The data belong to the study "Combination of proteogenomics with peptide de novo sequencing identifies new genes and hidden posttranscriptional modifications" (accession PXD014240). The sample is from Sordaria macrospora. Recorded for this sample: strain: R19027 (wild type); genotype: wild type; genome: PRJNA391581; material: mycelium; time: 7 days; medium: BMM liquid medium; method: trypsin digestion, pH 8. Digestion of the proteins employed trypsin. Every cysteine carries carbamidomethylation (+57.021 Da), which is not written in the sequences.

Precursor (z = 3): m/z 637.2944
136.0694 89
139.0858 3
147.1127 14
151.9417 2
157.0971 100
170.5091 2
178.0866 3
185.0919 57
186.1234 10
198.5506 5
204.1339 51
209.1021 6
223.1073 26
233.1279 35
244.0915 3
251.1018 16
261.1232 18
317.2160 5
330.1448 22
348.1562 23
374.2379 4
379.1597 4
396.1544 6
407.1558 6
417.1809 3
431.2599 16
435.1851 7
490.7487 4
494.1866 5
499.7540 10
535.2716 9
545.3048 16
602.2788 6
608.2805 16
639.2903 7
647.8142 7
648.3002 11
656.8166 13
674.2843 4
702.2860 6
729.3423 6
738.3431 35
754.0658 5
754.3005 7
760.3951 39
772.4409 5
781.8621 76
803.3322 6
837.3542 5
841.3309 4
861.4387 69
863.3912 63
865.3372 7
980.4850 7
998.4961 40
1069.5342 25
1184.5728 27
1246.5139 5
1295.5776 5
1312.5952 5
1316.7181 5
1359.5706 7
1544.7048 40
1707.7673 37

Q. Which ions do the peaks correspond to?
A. y1+ 147.1127, y2+ 204.1339, y3+ 317.2160, y4+ 374.2379, y5+ 431.2599, y6+ 545.3048, y8+ 760.3951, y9+ 861.4387, y10+ 998.4961, y10++ 499.7540, y11+ 1069.5342, y11++ 535.2716, y12+ 1184.5728, y13++ 656.8166, y14++ 738.3431, y15++ 781.8621, y16++ 863.3912, y17+++ 608.2805, b2+ 185.0919, b3+ 348.1562, b4+ 435.1851, b7+ 841.3309, y2-H2O+ 186.1234, y10-H2O+ 980.4850, y10-H2O++ 490.7487, y13-NH3+ 1295.5776, y13-H2O++ 647.8142, y13-NH3++ 648.3002, y14-H2O++ 729.3423, y15-H2O+ 1544.7048, y16-H2O+ 1707.7673, b3-H2O+ 330.1448, b4-H2O+ 417.1809, b12-H2O++ 674.2843, a2+ 157.0971, int(AH) 209.1021, int(YS-CO) 223.1073, int(PY-CO) 233.1279, int(QD) 244.0915, int(YS) 251.1018, int(PY) 261.1232, int(SYQ) 379.1597, int(YQD) 407.1558, int(SYQD) 494.1866, int(PYSYQD) 754.3005

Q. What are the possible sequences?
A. SPYSYQDAHTSQNGGLGK 0.99